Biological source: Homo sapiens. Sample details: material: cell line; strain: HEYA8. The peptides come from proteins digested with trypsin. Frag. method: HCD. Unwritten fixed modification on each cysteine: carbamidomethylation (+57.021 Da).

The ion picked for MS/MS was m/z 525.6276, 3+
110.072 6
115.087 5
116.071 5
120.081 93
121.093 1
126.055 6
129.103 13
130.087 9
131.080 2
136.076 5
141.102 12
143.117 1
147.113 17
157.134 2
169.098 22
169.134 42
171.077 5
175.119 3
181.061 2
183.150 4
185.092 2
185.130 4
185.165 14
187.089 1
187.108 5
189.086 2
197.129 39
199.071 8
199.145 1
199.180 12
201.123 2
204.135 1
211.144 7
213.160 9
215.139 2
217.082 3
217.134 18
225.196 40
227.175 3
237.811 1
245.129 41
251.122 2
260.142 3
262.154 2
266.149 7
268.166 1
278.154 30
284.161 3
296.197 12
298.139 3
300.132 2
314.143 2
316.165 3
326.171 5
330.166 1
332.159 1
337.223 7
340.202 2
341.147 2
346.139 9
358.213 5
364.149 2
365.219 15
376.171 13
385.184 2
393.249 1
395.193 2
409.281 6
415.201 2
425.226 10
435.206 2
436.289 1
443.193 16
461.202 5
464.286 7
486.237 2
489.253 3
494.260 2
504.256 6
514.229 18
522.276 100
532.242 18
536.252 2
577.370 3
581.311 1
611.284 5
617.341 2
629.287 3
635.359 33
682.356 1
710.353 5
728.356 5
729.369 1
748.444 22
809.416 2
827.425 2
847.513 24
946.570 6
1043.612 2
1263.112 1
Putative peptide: ESFPAPVVILPFMK
Posterior probability: 99%
PTMs: none | Share of listed intensity explained: 82% | Protein: Tyrosine-protein kinase receptor UFO (AXL, P30530)
Explained peaks: [(120.081, "Imm-F"), (129.103, "y1-H2O"), (130.087, "y1-NH3"), (141.102, "PA-CO internal"), (147.113, "y1"), (169.098, "PA internal"), (169.134, "PV-CO internal"), (183.150, "LP-CO internal"), (185.165, "VI-CO internal"), (189.086, "a2"), (197.129, "PV internal"), (199.071, "b2-H2O"), (199.145, "VV internal"), (199.180, "IL-CO internal"), (211.144, "LP internal"), (213.160, "VI internal"), (217.082, "b2"), (217.134, "FP-CO internal"), (227.175, "IL internal"), (245.129, "FP internal"), (260.142, "y2-H2O"), (266.149, "PAP internal"), (268.166, "APV internal"), (278.154, "y2"), (296.197, "PVV internal"), (316.165, "FPA internal"), (332.159, "SFP internal"), (346.139, "b3-H2O"), (358.213, "LPF internal"), (364.149, "b3"), (365.219, "PAPV internal"), (376.171, "PFM internal"), (409.281, "PVVI internal"), (425.226, "y3"), (443.193, "b4-H2O"), (461.202, "b4"), (464.286, "PAPVV internal"), (489.253, "LPFM internal"), (514.229, "b5-H2O"), (522.276, "y4"), (532.242, "b5"), (577.370, "PAPVVI internal"), (611.284, "b6-H2O"), (629.287, "b6"), (635.359, "y5"), (710.353, "b7-H2O"), (728.356, "b7"), (748.444, "y6"), (809.416, "b8-H2O"), (827.425, "b8"), (847.513, "y7"), (946.570, "y8")]